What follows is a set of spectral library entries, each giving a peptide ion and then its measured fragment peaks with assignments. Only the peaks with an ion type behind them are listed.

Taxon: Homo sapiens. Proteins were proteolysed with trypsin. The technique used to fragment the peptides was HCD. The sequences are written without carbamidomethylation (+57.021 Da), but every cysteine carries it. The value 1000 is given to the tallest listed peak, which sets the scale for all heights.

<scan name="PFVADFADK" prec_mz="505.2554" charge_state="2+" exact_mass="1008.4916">
<productMz>120.081 129.103 130.087 147.113 171.112 217.134 219.113 219.149 235.109 244.130 245.129 247.145 262.139 263.103 286.140 315.167 318.183 333.177 334.140 344.197 387.242 415.233 433.209 449.166 480.246 530.262 577.266 578.250 595.272 666.310 765.379 912.448</productMz>
<height>203 101 85 146 14 1000 18 66 31 18 558 46 204 40 70 14 20 175 135 102 16 25 79 30 271 46 13 14 156 420 625 435</height>
<ann>"imm. F" "y1-H2O" "y1-NH3" "y1" "internal VA" "a2" "internal FA" "internal FV-CO" "internal DF-CO" "y2-H2O" "b2" "internal FV" "y2" "internal DF" "internal VAD" "y3-H2O" "internal FVA" "y3" "internal ADF" "b3" "a4" "b4" "internal FVAD" "internal DFAD" "y4" "b5" "y5-H2O" "y5-NH3" "y5" "y6" "y7" "y8"</ann>
</scan>
Assignment confidence: 99%

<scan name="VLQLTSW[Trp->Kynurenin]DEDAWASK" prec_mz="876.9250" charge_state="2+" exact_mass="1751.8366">
<productMz>101.072 129.103 130.087 147.113 185.165 197.129 213.160 214.155 215.140 234.145 242.150 305.183 341.219 355.234 454.304 491.263 555.351 562.297 677.324 761.843 806.370 868.408 921.398 1094.440 1111.469 1198.504 1299.549 1412.633 1523.672 1540.685</productMz>
<height>490 165 99 182 484 134 444 207 82 241 402 317 1000 85 139 263 77 182 123 299 169 79 300 79 264 676 911 490 92 91</height>
<ann>"imm. Q" "y1-H2O" "y1-NH3" "y1" "a2" "internal LT-H2O" "b2" "internal LQ-CO" "internal LT" "y2" "internal LQ" "y3" "b3" "internal LQL" "b4" "y4" "b5" "y5" "y6" "y13-H2O++" "y7" "p-NH3++" "y8" "y9-NH3" "y9" "y10" "y11" "y12" "y13-NH3" "y13"</ann>
</scan>
Assignment confidence: 90%

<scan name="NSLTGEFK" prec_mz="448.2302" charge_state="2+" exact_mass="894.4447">
<productMz>102.056 120.081 129.103 130.087 147.113 173.129 174.088 183.113 184.072 201.124 202.083 276.172 288.119 294.182 297.156 298.138 315.167 405.215 435.189 480.247 581.294 694.379 781.410</productMz>
<height>72 277 440 245 401 354 469 80 93 105 321 78 182 652 100 67 144 77 73 419 1000 479 226</height>
<ann>"imm. E" "imm. F" "y1-H2O" "y1-NH3" "y1" "internal SL-CO" "a2" "internal SL-H2O" "b2-H2O" "internal SL" "b2" "y2-H2O" "internal TGE" "y2" "b3-H2O" "b3-NH3" "b3" "y3-H2O" "internal TGEF" "y4" "y5" "y6" "y7"</ann>
</scan>
Assignment confidence: 99%

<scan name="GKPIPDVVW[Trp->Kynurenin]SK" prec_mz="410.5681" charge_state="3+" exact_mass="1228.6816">
<productMz>129.103 130.086 147.113 186.124 234.146 312.155 379.237 396.260 407.196 424.220 523.291 608.338 737.384</productMz>
<height>1000 254 589 386 449 442 226 401 357 384 423 449 259</height>
<ann>"y1-H2O" "y1-NH3" "y1" "b2" "y2" "internal PDV" "b4-NH3" "b4" "y3-NH3" "y3" "y4" "b6" "y6"</ann>
</scan>
Assignment confidence: 90%